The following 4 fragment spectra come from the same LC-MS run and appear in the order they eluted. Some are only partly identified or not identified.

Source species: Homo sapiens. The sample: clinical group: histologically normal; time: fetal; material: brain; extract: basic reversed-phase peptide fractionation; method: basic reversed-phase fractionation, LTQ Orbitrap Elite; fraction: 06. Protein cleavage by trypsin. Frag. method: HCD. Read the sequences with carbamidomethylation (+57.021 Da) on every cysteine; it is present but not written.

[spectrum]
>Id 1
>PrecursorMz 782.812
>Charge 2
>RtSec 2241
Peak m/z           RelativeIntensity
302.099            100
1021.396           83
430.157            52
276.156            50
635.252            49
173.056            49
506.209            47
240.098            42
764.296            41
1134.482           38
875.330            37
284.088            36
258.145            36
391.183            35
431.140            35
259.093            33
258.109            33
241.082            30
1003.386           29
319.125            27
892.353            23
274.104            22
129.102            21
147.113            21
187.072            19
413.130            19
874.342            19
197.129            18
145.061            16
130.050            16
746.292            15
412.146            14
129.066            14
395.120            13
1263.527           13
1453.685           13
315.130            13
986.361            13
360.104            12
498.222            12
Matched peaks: 147.113 [y1 +K]; 276.156 [y2 +E]; 391.183 [y3 +D]; 506.209 [y4 +D]; 635.252 [y5 +E]; 764.296 [y6 +E]; 892.353 [y7 +Q]; 1021.396 [y8 +E]; 1134.482 [y9 +I]; 1263.527 [y10 +Q[Deamidated]]; 173.056 [b2 +DG]; 302.099 [b3 +E]; 431.140 [b4 +Q[Deamidated]]; 129.102 [y1-H2O]; 258.145 [y2-H2O]; 746.292 [y6-H2O]; 874.342 [y7-H2O]; 875.330 [y7-NH3]; 1003.386 [y8-H2O]; 284.088 [b3-H2O]; 413.130 [b4-H2O]; 145.061 [a2]; 274.104 [a3]; 187.072 [internal GE]; 240.098 [internal EQ-H2O]; 241.082 [internal EQ[Deamidated]-H2O]; 258.109 [internal EQ]; 259.093 [internal EQ[Deamidated]]; 360.104 [internal EDD]
Call: DGEQ[Deamidated]IEQEEDDEK
Confidence in the match: probable, 95%
Next best: none found
Modifications: deamidation on Q4 | Intensity explained: 83%

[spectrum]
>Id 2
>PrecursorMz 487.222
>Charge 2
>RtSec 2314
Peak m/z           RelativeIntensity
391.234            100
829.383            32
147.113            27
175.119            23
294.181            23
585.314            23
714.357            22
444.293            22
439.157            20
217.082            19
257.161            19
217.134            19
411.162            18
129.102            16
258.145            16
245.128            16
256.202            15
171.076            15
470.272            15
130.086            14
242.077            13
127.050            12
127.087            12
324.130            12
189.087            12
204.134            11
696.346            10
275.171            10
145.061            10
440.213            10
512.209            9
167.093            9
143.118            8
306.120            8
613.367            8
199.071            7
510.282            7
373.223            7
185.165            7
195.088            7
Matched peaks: 147.113 [y1 +K]; 294.181 [y2 +F]; 391.234 [y3 +P]; 585.314 [y5 +GH]; 714.357 [y6 +E]; 829.383 [y7 +D]; 145.061 [b1 +[Carbamyl]-T]; 129.102 [y1-H2O]; 130.086 [y1-NH3]; 373.223 [y3-H2O]; 510.282 [y4-H2O]; 696.346 [y6-H2O]; 242.077 [b2-H2O]; 167.093 [internal GH-CO]; 195.088 [internal GH]; 217.134 [internal PF-CO]; 245.128 [internal PF]; 306.120 [internal EGH-H2O]; 324.130 [internal EGH]; 439.157 [internal DEGH]
Call: [Carbamyl]-TDEGHPFK
Confidence in the match: confident, 99%
Next best: none found
Modifications: carbamylation on the N-terminus | Intensity explained: 59%

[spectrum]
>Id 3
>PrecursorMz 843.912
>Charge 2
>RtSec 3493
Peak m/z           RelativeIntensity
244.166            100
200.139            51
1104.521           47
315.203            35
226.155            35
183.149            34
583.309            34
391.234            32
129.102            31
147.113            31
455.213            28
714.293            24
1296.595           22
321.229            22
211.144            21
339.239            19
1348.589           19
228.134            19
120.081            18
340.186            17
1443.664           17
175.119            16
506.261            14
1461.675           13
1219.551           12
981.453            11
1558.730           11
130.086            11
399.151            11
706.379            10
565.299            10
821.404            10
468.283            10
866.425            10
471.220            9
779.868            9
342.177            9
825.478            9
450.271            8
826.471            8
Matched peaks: 147.113 [y1 +K]; 244.166 [y2 +P]; 391.234 [y3 +F]; 506.261 [y4 +D]; 706.379 [y6 +TV]; 821.404 [y7 +D]; 1104.521 [y10 +PAN[Deamidated]]; 1219.551 [y11 +D]; 1348.589 [y12 +E]; 1461.675 [y13 +I]; 1558.730 [y14 +P]; 779.868 [y14^2]; 226.155 [b2 +KP]; 339.239 [b3 +I]; 468.283 [b4 +E]; 583.309 [b5 +D]; 866.425 [b8 +PAN[Deamidated]]; 981.453 [b9 +D]; 1296.595 [b12 +TVD]; 1443.664 [b13 +F]; 129.102 [y1-H2O]; 130.086 [y1-NH3]; 321.229 [b3-H2O]; 450.271 [b4-H2O]; 565.299 [b5-H2O]; 183.149 [internal PI-CO]; 211.144 [internal PI]; 340.186 [internal PIE]; 399.151 [internal DPAN[Deamidated]]; 455.213 [internal PIED]; 120.081 [F immonium]
Call: KPIEDPAN[Deamidated]DTVDFPK
Confidence in the match: confident, 99%
Next best: none found
Modifications: deamidation on N8 | Intensity explained: 79%

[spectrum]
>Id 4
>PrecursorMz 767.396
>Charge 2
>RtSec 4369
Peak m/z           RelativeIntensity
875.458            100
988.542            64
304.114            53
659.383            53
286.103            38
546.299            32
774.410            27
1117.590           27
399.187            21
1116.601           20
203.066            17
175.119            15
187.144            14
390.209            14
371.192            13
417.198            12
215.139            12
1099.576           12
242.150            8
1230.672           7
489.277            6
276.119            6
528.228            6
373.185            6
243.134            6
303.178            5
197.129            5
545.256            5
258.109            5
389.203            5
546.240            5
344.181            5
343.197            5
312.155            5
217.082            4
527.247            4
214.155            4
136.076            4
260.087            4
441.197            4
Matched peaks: 175.119 [y1 +R]; 303.178 [y3 +GA]; 390.209 [y4 +S]; 489.277 [y5 +V]; 546.299 [y6 +G]; 659.383 [y7 +L]; 774.410 [y8 +D]; 875.458 [y9 +T]; 988.542 [y10 +I]; 1116.601 [y11 +Q]; 203.066 [b2 +SD]; 304.114 [b3 +T]; 417.198 [b4 +L]; 545.256 [b5 +Q]; 373.185 [y4-NH3]; 1099.576 [y11-NH3]; 286.103 [b3-H2O]; 399.187 [b4-H2O]; 527.247 [b5-H2O]; 528.228 [b5-NH3]; 276.119 [a3]; 389.203 [a4]; 187.144 [internal TL-CO]; 197.129 [internal TL-H2O]; 214.155 [internal LQ-CO]; 215.139 [internal TL]; 217.082 [internal DT]; 242.150 [internal LQ]; 343.197 [internal TLQ]
Call: SDTLQITDLGVSGAR with an M+1 precursor
Confidence in the match: likely, 80%
Next best: SDTLQ[Deamidated]ITDLGVSGAR - unlikely, 10%
Either deamidation, or the instrument picked a heavier isotope.